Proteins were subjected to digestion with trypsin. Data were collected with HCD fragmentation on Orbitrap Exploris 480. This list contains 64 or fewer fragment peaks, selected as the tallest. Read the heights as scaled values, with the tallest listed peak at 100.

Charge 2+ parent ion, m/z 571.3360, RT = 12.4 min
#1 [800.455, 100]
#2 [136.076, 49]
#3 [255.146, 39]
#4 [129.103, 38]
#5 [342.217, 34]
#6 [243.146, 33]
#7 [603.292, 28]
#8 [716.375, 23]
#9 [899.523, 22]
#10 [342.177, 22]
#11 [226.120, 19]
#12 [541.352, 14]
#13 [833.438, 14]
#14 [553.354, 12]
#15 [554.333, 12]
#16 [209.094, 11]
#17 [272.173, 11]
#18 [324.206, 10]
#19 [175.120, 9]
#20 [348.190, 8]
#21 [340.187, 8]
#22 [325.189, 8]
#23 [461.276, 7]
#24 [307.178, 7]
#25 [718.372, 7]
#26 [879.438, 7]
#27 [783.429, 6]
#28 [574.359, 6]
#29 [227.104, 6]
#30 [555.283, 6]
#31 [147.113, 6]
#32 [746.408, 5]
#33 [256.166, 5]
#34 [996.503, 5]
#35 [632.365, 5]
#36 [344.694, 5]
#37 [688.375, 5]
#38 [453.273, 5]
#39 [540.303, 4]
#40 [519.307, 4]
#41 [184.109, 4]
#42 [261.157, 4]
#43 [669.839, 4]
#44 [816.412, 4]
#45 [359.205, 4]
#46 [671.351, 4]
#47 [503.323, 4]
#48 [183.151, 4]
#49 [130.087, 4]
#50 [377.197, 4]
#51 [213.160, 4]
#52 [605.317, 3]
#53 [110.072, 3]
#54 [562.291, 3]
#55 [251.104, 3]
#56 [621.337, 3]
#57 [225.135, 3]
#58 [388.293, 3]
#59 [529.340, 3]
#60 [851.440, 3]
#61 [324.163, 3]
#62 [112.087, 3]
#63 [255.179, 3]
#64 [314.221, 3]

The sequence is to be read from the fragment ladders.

Charge 2+ and m/z 571.3360 put the neutral mass of the precursor at 1140.657 Da.

y ions: C-terminus first, starting mass water plus a proton (19.018):
y1 147.113: +128.095 = K
y2 261.157: +114.044 = N
y3 348.190: +87.033 = S
y4 461.276: +113.086 = L/I
y5 574.359: +113.083 = L/I
y7 800.455: +226.096 = a gap that may be E + P (this step gives no order)
y8 899.523: +99.068 = V
MH+ minus the last y ion: 242.14 = a gap that may be E + L/I, or K + N (this step gives no order)

b series from the N-terminal end, starting value H+ (1.007):
b2 243.146: +242.139 = a gap that may be E + L/I, or K + N (this step gives no order)
b3 342.217: +99.071 = V

The steps fix <gap 242.139>V<gap 226.096>LLSNK, where a mass stands for residues that they leave open. I and L are not distinguished.

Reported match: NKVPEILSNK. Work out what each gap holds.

Gap 242.139 -> NK (242.138)
Gap 226.096 -> PE (226.095)
Its calculated mass is 1140.650 Da, and the precursor gives 1140.657.

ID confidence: 99%
Peak identities:
y1-H2O	129.103
y1-NH3	130.087
y1	147.113
b2-H2O	225.135
b2-NH3	226.120
b2	243.146
y2	261.157
a3	314.221
b3-H2O	324.206
b3-NH3	325.189
int. PEI	340.187
b3	342.217
y3	348.190
int. PEIL	453.273
y4	461.276
int. PEILS	540.303
y5	574.359
y7-NH3	783.429
y7	800.455
y8	899.523
Probable second peptide in the scan: YGRPEIYSNEDKIK (3+, m/z 571.30): b3 377.197, y3 388.293, y4 503.323, b5 603.292, y5 632.365, b6 716.375, y6 746.408, y7 833.438, b7 879.438, y8 996.503